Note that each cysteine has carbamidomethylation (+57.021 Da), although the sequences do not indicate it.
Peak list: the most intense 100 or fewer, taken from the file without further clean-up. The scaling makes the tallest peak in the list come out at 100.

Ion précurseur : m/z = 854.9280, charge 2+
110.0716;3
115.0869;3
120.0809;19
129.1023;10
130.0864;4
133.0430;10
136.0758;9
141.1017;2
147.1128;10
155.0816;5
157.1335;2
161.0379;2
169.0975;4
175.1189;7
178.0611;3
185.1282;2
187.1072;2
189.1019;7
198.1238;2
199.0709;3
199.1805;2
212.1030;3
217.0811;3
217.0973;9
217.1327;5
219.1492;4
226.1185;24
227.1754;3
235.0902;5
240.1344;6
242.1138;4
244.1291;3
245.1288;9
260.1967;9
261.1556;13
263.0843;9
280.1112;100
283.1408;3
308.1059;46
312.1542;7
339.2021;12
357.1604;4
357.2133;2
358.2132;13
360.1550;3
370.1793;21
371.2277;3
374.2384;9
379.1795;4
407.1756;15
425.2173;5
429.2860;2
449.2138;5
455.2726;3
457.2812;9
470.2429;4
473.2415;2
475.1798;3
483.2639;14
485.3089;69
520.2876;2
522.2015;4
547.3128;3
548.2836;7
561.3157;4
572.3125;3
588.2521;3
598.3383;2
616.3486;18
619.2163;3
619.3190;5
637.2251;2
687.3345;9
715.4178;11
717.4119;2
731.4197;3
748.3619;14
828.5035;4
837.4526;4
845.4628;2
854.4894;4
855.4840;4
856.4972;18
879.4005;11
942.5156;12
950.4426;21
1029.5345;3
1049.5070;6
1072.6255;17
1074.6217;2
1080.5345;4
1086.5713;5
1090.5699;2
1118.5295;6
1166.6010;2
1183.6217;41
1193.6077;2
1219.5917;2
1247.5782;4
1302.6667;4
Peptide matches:
* CFVDDPFIVMPQIK	99%
Monoisotopic mass: 1707.8364 Da
Precursor mass error: +2.9 ppm
Measured neutral mass: 1707.841 Da
Order not shown by the fragments: C1-F2, P6-F7, P11-Q12
Fragment ions: 280.1112 a2 | 485.3089 y4 | 308.1059 b2 | 226.1185 internal-PQ | 120.0809 Imm-F | 616.3486 y5 | 1072.6255 y9 | 407.1756 b3 | 358.2132 internal-PFI | 339.2021 internal-PQI | 715.4178 y6 | 129.1023 y1-H2O | 147.1128 y1 | 133.0430 a1 | 245.1288 internal-PF | 260.1967 y2 | 457.2812 internal-PFIV | 217.1327 internal-PF-CO | 130.0864 y1-NH3 | 828.5035 y7 | 1302.6667 y11 | 357.1604 internal-MPQ | 522.2015 b4 | 379.1795 a3 | 470.2429 internal-MPQI | 371.2277 y3-NH3 | 475.1798 internal-DDPF | 360.1550 internal-DPF | 619.2163 b5-H2O | 473.2415 internal-DPFI | 637.2251 b5 | 198.1238 internal-PQ-CO

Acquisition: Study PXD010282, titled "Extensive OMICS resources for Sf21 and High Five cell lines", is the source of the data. Species in the dataset: Spodoptera frugiperda and Trichoplusia ni. Conditions of this sample: strain: Sf21; material: cells; extract: tryptic peptides, high pH reversed-phase prefractionated; method: MaxQuant Andromeda peak list, HCD FTMS. The proteins underwent trypsin digestion. Note that fragments of known charge are reported as if singly charged.